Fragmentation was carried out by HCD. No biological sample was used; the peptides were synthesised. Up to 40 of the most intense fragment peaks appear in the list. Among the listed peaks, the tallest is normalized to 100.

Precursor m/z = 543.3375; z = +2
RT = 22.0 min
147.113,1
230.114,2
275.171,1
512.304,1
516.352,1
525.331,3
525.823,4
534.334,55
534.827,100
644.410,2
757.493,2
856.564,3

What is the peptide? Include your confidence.
QTVLQLKQK
ID confidence: near certain

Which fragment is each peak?
534.827  precursor-NH3²⁺
534.334  precursor-H2O²⁺
856.564  y7
757.493  y6
230.114  b2
644.410  y5
275.171  y2
516.352  y4
147.113  y1